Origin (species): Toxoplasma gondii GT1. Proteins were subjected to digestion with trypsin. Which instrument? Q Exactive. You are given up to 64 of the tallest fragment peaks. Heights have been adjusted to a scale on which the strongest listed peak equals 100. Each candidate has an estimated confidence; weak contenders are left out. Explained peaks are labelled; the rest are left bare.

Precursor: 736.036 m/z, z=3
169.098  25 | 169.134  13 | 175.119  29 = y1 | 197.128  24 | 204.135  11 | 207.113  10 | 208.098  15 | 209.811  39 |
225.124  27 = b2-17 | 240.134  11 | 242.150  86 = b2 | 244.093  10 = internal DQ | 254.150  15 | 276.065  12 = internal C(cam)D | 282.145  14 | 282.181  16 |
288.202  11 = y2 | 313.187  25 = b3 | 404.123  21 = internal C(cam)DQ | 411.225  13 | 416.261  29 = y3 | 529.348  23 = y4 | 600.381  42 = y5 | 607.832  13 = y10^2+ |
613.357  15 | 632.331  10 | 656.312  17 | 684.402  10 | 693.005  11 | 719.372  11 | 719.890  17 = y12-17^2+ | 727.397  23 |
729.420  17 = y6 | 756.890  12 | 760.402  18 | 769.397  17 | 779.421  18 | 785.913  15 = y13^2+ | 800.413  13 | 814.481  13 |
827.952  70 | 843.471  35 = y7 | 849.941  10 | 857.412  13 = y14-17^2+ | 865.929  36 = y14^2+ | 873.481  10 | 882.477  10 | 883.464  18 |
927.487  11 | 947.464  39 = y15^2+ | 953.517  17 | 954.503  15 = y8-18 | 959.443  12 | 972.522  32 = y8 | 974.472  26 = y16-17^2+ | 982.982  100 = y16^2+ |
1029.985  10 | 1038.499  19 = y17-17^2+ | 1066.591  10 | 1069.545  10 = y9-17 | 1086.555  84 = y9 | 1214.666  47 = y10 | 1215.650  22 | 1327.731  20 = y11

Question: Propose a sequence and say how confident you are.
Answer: LQAYC(cam)DQLKNENEAIQLR, 99%